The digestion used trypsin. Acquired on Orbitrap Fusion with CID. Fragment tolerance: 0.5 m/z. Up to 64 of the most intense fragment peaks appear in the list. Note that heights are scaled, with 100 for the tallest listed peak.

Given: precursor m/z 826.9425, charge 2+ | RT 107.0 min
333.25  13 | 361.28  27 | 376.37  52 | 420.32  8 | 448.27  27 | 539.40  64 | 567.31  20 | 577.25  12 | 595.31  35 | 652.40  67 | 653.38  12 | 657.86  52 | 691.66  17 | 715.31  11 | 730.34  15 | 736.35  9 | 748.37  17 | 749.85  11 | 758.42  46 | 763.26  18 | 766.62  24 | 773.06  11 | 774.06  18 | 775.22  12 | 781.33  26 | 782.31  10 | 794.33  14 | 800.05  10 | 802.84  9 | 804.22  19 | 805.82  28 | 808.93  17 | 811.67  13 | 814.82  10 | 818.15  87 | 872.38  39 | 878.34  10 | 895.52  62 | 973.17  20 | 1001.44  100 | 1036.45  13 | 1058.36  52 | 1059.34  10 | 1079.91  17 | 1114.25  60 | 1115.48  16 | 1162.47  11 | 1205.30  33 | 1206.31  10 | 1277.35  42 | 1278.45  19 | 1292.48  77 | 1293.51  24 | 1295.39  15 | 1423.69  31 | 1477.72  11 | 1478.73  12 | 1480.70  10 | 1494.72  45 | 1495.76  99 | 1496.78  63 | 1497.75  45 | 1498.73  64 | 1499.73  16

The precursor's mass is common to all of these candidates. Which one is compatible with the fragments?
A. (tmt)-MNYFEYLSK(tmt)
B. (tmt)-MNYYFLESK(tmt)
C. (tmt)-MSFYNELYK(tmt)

Option C: (tmt)-MSFYNELYK(tmt). Matches (b and y ions) = 4 for A, 4 for B and 16 for C.

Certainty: secure
Fragment annotation:
| m/z | ion |
|---|---|
| 333.25 | a1 |
| 361.28 | b1 |
| 376.37 | y1 |
| 420.32 | a2 |
| 448.27 | b2 |
| 539.40 | y2 |
| 567.31 | a3 |
| 577.25 | b3-H2O |
| 595.31 | b3 |
| 652.40 | y3 |
| 653.38 | y3 isotope |
| 758.42 | b4 |
| 781.33 | y4 |
| 782.31 | y4 isotope |
| 818.15 | parent-H2O 2+ |
| 872.38 | b5 |
| 895.52 | y5 |
| 1001.44 | b6 |
| 1058.36 | y6 |
| 1059.34 | y6 isotope |
| 1205.30 | y7 |
| 1206.31 | y7 isotope |
| 1277.35 | b8 |
| 1278.45 | b8 isotope |
| 1292.48 | y8 |
| 1293.51 | y8 isotope |